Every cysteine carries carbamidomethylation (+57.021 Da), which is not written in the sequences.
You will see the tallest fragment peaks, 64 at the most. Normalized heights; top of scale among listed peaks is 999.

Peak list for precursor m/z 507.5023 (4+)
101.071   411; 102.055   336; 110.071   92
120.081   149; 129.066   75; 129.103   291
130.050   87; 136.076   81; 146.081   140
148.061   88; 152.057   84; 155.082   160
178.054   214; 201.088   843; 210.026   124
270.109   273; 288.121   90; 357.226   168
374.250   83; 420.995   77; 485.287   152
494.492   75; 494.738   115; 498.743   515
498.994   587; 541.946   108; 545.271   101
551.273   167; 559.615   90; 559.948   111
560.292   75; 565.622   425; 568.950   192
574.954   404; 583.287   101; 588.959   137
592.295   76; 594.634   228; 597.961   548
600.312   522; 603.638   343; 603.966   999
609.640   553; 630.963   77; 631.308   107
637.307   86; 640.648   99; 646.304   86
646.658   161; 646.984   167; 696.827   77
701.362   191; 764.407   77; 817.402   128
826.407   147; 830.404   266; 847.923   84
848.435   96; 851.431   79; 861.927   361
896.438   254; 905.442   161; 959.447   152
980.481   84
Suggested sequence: RSLQDTEEKSRSFSASQA (confident)
PTMs: none
Formula: C82H135N27O33
Theoretical neutral mass: 2025.9716 Da
Error: +4.2 ppm
Share of listed intensity explained: 46%
Bond coverage: 10 of 17
Protein match: Pro-glucagon (GCG, P01275)
Organism: Homo sapiens
Measured neutral mass: 2025.980 Da
Peak labels:
101.071   411 <immonium Q>; 102.055   336 <immonium E>; 110.071   92 <?>
120.081   149 <immonium F>; 129.066   75 <?>; 129.103   291 <?>
130.050   87 <?>; 136.076   81 <?>; 146.081   140 <?>
148.061   88 <?>; 152.057   84 <?>; 155.082   160 <?>
178.054   214 <?>; 201.088   843 <y2-17>; 210.026   124 <?>
270.109   273 <?>; 288.121   90 <y3-17>; 357.226   168 <b3>
374.250   83 <?>; 420.995   77 <?>; 485.287   152 <b4>
494.492   75 <?>; 494.738   115 <?>; 498.743   515 <?>
498.994   587 <?>; 541.946   108 <?>; 545.271   101 <?>
551.273   167 <b14^3>; 559.615   90 <?>; 559.948   111 <?>
560.292   75 <?>; 565.622   425 <?>; 568.950   192 <?>
574.954   404 <b15^3>; 583.287   101 <b5-17>; 588.959   137 <?>
592.295   76 <?>; 594.634   228 <?>; 597.961   548 <?>
600.312   522 <b5>; 603.638   343 <?>; 603.966   999 <b16^3>
609.640   553 <?>; 630.963   77 <?>; 631.308   107 <?>
637.307   86 <?>; 640.648   99 <?>; 646.304   86 <?>
646.658   161 <b17^3>; 646.984   167 <?>; 696.827   77 <?>
701.362   191 <b6>; 764.407   77 <?>; 817.402   128 <b14-18^2>
826.407   147 <b14^2>; 830.404   266 <b7>; 847.923   84 <?>
848.435   96 <?>; 851.431   79 <?>; 861.927   361 <b15^2>
896.438   254 <b16-18^2>; 905.442   161 <b16^2>; 959.447   152 <b8>
980.481   84 <?>

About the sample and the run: The biological material was derived from Homo sapiens. Sample details: genotype: wild type. Was there a digestion step? No, the peptides were measured without protease treatment. What were the spectra measured on? Orbitrap Exploris 480.